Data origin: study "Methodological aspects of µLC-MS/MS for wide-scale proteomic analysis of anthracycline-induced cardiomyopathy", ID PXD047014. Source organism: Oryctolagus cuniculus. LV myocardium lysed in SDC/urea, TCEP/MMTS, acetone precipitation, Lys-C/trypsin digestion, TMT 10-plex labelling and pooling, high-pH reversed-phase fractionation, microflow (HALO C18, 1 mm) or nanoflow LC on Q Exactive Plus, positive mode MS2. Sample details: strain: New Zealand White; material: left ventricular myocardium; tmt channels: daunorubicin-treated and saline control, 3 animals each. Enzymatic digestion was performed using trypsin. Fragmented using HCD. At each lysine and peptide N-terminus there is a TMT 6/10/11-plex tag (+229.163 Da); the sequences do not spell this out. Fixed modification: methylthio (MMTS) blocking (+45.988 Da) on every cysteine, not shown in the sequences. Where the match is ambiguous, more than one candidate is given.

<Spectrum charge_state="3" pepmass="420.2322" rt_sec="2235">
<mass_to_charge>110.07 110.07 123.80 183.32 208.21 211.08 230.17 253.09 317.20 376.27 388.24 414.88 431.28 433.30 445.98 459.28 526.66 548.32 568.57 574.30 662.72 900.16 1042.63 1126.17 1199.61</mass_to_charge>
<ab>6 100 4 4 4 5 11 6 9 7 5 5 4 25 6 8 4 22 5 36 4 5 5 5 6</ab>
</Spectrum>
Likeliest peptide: SAADHDGK
Probability correct: 99%
Runners-up: none
Modified residues: only the fixed ones; Chemical formula: C47[13C]8H89N13[15N]2O18; Calculated mass: 1257.6719 Da; Explained intensity: 78%; Bond coverage: 7 of 7; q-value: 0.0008; From protein: Protein disulfide-isomerase (P4HB, P21195); Location: 265-272
Ion assignments:
| m/z | ion |
|---|---|
| 110.07 | H immonium |
| 230.17 | intact tag |
| 253.09 | internal DH |
| 317.20 | b1 |
| 376.27 | y1 |
| 388.24 | b2 |
| 431.28 | a3 |
| 433.30 | y2 |
| 459.28 | b3 |
| 548.32 | y3 |
| 574.30 | b4 |